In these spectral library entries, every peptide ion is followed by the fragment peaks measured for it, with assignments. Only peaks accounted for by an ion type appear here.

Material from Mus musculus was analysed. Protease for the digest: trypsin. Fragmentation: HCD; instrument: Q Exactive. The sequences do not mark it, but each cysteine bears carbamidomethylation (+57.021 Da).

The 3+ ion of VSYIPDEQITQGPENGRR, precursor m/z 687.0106
136.076 ... 56 imm(Y)
159.113 ... 8 a2
169.097 ... 2 b2-H2O
175.119 ... 6 y1
187.108 ... 7 b2
213.087 ... 2 int PD
223.108 ... 2 int SY-CO
249.160 ... 11 int YI-CO
251.102 ... 3 int SY
277.155 ... 1 int YI
332.160 ... 35 b3-H2O
342.131 ... 2 int PDE
350.170 ... 11 b3
364.187 ... 1 int SYI
435.260 ... 5 a4
463.254 ... 1 b4
470.188 ... 3 int PDEQ
502.285 ... 2 y4
507.760 ... 2 y9(2+)
564.300 ... 2 y10(2+)
583.271 ... 1 int PDEQI
628.327 ... 5 y11(2+)
683.845 ... 2 y12-H2O(2+)
684.337 ... 2 y12-NH3(2+)
692.849 ... 23 y12(2+)
750.363 ... 5 y13(2+)
768.373 ... 2 y7-NH3
789.887 ... 2 y14-H2O(2+)
790.378 ... 7 y14-NH3(2+)
798.889 ... 100 y14(2+)
855.430 ... 12 y15(2+)
896.432 ... 1 y8-NH3
936.962 ... 15 y16(2+)
980.478 ... 12 y17(2+)
997.475 ... 2 y9-NH3
Estimated probability: 99%

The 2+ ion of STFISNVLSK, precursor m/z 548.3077
120.081 ... 100 imm(F)
129.102 ... 26 y1-H2O
130.086 ... 5 y1-NH3
147.113 ... 9 y1
161.092 ... 34 a2
171.076 ... 11 b2-H2O
189.087 ... 23 b2
221.130 ... 7 int TF-CO
231.115 ... 5 int TF-H2O
233.164 ... 47 int FI-CO
234.145 ... 18 y2
249.124 ... 5 int TF
261.159 ... 8 int FI
301.150 ... 14 int SNV
318.144 ... 29 b3-H2O
347.228 ... 13 y3
414.234 ... 12 int ISNV
446.292 ... 5 y4
560.340 ... 7 y5
647.372 ... 57 y6
760.454 ... 35 y7
907.524 ... 27 y8
Estimated probability: 99%

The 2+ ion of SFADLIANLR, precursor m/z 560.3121
120.081 ... 22 imm(F)
207.113 ... 100 a2
235.108 ... 32 b2
473.283 ... 25 y4
586.365 ... 26 y5
699.443 ... 24 y6
814.478 ... 19 y7
885.509 ... 25 y8
Estimated probability: 99%

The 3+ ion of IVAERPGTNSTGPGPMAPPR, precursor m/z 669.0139
127.087 ... 5 int PG-CO
155.081 ... 10 int PG
175.119 ... 6 y1
185.165 ... 85 a2
201.105 ... 4 int PM-CO
212.103 ... 3 int GPG
213.160 ... 35 b2
229.100 ... 3 int PM
252.134 ... 2 int PGP
272.171 ... 3 y2
284.197 ... 3 b3
334.681 ... 31 y6(2+)
351.214 ... 2 y3-H2O
352.198 ... 7 y3-NH3
357.190 ... 4 int AER
369.224 ... 32 y3
411.718 ... 24 y8(2+)
440.260 ... 15 y4
454.211 ... 3 int PGPMA
554.790 ... 2 b11-H2O(2+)
569.340 ... 8 b5
571.303 ... 9 y5
651.329 ... 3 y6-NH3
660.339 ... 6 b14-H2O(2+)
663.012 ... 4 parent-H2O(3+)
718.850 ... 2 y15(2+)
725.376 ... 23 y7
796.897 ... 4 y16(2+)
822.428 ... 30 y8
861.425 ... 6 y17(2+)
879.448 ... 28 y9
887.928 ... 5 y18-H2O(2+)
888.432 ... 6 y18-NH3(2+)
896.941 ... 100 y18(2+)
938.499 ... 6 b9
946.475 ... 18 y19(2+)
980.495 ... 6 y10
997.535 ... 2 a10
1025.532 ... 4 b10
1067.525 ... 2 y11
1126.578 ... 9 b11
1155.603 ... 4 a12
1183.606 ... 18 b12
1337.672 ... 5 b14
1436.686 ... 3 y15
Estimated probability: 99%

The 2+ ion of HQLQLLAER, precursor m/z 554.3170
101.072 ... 3 imm(Q)
110.072 ... 100 imm(H)
158.092 ... 3 y1-NH3
175.119 ... 22 y1
214.155 ... 2 int QL-CO
242.149 ... 4 int QL
248.115 ... 9 b2-H2O
249.098 ... 29 b2-NH3
266.125 ... 44 b2
304.164 ... 2 y2
355.235 ... 4 int LQL
358.173 ... 3 y3-NH3
361.197 ... 9 b3-H2O
375.199 ... 9 y3
379.209 ... 5 b3
476.781 ... 10 y8-H2O(2+)
488.284 ... 8 y4
507.268 ... 4 b4
545.313 ... 5 parent-H2O(2+)
601.367 ... 14 y5
620.357 ... 3 b5
711.413 ... 2 y6-H2O
712.402 ... 3 y6-NH3
729.425 ... 23 y6
733.436 ... 2 b6
825.490 ... 2 y7-NH3
842.508 ... 83 y7
952.559 ... 2 y8-H2O
953.541 ... 6 y8-NH3
970.566 ... 46 y8
Estimated probability: 99%

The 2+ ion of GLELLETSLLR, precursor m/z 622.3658
102.055 ... 8 imm(E)
143.118 ... 100 a2
171.113 ... 81 b2
175.119 ... 18 y1
215.139 ... 21 int LE-CO
243.134 ... 10 int LE
300.156 ... 63 b3
385.246 ... 15 a4
401.288 ... 10 y3
413.238 ... 17 b4
488.317 ... 23 y4
589.365 ... 38 y5
700.395 ... 10 y6-H2O
718.409 ... 93 y6
831.492 ... 76 y7
944.579 ... 44 y8
Estimated probability: 99%